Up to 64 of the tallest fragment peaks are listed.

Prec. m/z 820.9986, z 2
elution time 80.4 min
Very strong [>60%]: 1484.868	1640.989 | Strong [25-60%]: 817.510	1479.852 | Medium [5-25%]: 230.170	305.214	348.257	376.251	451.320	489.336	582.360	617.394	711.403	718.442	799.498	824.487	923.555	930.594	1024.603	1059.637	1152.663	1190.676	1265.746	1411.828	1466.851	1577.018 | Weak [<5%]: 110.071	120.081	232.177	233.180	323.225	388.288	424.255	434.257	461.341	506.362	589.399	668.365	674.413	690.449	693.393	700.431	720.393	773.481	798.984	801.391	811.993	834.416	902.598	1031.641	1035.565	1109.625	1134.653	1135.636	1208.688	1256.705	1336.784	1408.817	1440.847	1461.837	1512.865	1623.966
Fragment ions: y1 +K[+304.2071] (451.320), y2 +M (582.360), y3 +E (711.403), y4 +I (824.487), y5 +V (923.555), y6 +T (1024.603), y7 +Q (1152.663), y8 +L (1265.746), b1 +[+304.2071]-A (376.251), b2 +L (489.336), b3 +Q (617.394), b4 +T (718.442), b5 +V (817.510), b6 +I (930.594), b7 +E (1059.637), b8 +M (1190.676), y3-H2O (693.393), y7-H2O (1134.653), y7-NH3 (1135.636), b4-H2O (700.431), b5-H2O (799.498), a1 (348.257), a2 (461.341), a3 (589.399), a4 (690.449), a6 (902.598), a7 (1031.641), parent-H2O^2 (811.993), parent (1640.989), whole tag (305.214)
Rank 1: [+304.2071]-ALQTVIEMK[+304.2071]
Confidence in the match: confident
Elemental formula: C61[13C]14H131N13[15N]4O20S; Calculated monoisotopic mass: 1639.9828 Da; Mass error: -0.1 ppm; Bonds covered: 8 of 8; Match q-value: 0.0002; Precursor neutral mass: 1639.983 Da

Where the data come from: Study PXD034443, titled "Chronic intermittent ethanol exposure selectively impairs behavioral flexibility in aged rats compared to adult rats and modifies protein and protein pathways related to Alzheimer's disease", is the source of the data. Organism: Rattus norvegicus. Sample conditions: material: hippocampus; time: young adult (8 weeks old at start); tmt mix: ethanol gavage and water gavage rats; fraction: 12. Cleavage enzyme: trypsin. Data acquired on Q Exactive HF.